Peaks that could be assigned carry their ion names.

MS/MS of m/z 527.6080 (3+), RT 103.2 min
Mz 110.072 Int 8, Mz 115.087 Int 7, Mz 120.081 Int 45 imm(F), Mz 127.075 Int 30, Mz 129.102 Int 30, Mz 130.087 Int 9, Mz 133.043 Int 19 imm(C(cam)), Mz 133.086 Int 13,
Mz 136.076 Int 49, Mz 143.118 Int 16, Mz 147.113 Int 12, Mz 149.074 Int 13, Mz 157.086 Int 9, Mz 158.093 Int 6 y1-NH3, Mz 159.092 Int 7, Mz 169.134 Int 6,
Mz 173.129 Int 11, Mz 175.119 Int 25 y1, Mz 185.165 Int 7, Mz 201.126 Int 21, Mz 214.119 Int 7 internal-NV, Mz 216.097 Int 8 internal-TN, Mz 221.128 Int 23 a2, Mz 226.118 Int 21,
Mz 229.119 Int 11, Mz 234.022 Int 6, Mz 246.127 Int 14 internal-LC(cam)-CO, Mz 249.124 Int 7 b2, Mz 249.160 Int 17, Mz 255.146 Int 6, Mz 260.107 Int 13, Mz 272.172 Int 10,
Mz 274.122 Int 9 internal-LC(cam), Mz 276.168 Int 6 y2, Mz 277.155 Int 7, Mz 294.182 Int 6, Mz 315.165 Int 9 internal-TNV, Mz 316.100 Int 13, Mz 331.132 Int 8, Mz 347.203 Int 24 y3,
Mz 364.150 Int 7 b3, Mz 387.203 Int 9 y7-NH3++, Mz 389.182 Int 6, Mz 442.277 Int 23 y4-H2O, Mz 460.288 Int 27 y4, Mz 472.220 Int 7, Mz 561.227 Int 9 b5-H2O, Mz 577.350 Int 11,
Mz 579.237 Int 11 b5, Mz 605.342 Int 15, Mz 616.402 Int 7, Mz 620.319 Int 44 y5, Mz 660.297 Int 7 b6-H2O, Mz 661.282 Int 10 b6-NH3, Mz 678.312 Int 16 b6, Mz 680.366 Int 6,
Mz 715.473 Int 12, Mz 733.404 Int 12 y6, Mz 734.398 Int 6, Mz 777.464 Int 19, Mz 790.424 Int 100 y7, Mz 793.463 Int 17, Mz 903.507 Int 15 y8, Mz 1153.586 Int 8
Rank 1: TFDTNVIGLC(cam)IATR - secure
Modified residues: carbamidomethylation on C10
Chemical formula: C68H113N19O22S
Error: -0.4 ppm
Share of listed intensity explained: 51%
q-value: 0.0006
Precursor neutral mass: 1579.802 Da
Order taken from the database: T1-F2, T4-N5

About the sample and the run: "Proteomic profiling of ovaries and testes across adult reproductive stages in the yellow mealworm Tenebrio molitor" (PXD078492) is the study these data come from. Origin (species): Tenebrio molitor. The sample: material: ovary; time: 1 days post-eclosion. Digestion of the proteins employed trypsin. Spectra were acquired by HCD fragmentation; the instrument was Q Exactive HF.